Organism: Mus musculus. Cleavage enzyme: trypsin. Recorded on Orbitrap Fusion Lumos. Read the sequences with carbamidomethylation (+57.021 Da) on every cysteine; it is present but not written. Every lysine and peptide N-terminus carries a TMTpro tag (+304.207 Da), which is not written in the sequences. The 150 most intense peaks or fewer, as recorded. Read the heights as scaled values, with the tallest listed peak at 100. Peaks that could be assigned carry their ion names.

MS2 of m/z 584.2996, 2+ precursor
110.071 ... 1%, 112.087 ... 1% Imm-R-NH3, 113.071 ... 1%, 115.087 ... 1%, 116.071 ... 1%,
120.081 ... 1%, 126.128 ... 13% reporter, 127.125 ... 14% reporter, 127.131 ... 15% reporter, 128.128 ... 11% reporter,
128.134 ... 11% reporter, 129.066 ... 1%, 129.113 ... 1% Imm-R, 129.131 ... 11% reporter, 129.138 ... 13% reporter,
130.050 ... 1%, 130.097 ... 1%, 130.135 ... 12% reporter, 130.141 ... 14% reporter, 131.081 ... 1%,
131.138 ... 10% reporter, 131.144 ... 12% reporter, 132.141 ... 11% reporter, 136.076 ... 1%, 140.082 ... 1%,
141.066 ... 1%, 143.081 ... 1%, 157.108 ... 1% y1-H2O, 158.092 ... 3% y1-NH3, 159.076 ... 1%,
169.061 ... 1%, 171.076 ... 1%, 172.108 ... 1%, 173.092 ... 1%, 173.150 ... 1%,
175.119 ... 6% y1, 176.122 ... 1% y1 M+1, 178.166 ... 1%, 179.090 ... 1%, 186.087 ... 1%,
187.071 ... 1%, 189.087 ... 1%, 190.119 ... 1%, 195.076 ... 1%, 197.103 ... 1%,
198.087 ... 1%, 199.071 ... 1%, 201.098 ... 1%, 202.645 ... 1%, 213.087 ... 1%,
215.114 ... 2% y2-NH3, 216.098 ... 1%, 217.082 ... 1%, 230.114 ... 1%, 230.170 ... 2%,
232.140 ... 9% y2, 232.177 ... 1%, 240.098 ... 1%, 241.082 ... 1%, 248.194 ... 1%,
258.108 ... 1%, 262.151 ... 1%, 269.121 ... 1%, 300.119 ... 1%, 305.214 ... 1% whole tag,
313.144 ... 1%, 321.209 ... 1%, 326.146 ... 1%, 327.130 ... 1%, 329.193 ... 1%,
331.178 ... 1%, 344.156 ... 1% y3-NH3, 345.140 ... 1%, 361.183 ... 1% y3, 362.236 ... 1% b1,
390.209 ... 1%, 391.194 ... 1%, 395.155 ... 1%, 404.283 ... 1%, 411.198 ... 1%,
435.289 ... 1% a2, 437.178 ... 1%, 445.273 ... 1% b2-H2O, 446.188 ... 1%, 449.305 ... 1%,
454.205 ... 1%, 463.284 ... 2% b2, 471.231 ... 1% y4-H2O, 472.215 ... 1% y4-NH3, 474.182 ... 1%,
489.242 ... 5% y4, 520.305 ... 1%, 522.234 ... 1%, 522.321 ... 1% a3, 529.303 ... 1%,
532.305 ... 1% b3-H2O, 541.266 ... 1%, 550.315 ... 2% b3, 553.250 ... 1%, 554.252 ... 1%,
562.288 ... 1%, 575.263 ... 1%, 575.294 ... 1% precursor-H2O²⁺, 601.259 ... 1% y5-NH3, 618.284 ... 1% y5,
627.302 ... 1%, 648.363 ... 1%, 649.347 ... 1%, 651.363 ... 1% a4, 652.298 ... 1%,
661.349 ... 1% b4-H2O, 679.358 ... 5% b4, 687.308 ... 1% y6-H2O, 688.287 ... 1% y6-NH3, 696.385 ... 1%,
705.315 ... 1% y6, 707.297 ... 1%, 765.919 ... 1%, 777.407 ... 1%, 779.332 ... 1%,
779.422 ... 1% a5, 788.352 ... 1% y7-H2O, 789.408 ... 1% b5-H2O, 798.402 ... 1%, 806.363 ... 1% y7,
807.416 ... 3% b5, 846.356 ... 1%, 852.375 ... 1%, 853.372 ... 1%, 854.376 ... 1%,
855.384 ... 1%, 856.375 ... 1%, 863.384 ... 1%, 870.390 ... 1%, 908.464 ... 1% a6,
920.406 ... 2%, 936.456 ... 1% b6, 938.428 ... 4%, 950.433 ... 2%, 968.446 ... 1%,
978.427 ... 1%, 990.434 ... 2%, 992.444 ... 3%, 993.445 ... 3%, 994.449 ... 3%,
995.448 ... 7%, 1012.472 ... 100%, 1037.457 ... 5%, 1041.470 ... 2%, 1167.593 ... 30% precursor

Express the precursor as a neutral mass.
First m/z − 1.00728, then × 2: 1166.585 Da.

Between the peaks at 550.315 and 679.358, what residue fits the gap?
The spacing of 129.043 matches glutamate (E), whose residue mass is 129.043.

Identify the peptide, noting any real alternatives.
GTSEQEGR
ID confidence: high, 99%

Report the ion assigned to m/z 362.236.
The annotation at m/z 362.236 is b1, which stands for the first residue (G), charge 1+.

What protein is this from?
NEDD4-binding protein 2-like 2 (N4bp2, F8VQG7), residues 1109 to 1116.

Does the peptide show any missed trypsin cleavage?
Zero missed sites.

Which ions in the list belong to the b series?
b1, b2, b3, b4, b5 and b6.